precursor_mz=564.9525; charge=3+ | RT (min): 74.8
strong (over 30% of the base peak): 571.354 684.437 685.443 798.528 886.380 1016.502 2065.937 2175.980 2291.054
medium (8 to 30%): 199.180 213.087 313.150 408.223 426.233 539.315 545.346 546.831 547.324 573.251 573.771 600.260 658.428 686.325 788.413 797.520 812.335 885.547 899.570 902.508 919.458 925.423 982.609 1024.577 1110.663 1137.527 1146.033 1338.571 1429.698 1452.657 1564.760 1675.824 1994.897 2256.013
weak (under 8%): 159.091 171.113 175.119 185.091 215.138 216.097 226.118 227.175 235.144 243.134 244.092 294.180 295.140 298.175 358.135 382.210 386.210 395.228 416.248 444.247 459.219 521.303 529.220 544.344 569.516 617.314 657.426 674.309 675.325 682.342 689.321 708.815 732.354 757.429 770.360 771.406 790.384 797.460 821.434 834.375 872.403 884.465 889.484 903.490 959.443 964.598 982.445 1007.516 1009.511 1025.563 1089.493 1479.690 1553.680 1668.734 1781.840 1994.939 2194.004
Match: KLISYESWLEHC(cam)K
Probability correct: 0.90
PTMs: carbamidomethylation on C12; Calculated mass: 1691.8341 Da; Precursor mass error: +0.9 ppm; Bonds covered: 4 of 12
Assigned peaks:
159.091: imm(W)
294.180: b5-H2O^2
686.325: y5
821.434: b7
872.403: y6
959.443: y7
1007.516: b8
1338.571: y10
Another precursor seems to contribute: AVPHM(ox)FAPDIPQADVINHLEC(cam)KPDTTHC(cam)R (6+, m/z 565.10): b2 171.113, y1 175.119, y4 573.251, b7 770.360, y7 886.380, b9 982.445, y12 1553.680, y16 1994.897, y17 2065.937, y18 2194.004, y19 2291.054

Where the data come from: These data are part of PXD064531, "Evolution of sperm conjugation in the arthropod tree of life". Recorded for this sample: organism: Cuerna striata; material: spermatostyles (pooled from several males); extract: SDS-PAGE gel slice, in-gel tryptic digest; fraction: gel slice 4. The sample was digested using trypsin. These spectra were measured on Orbitrap Fusion Lumos.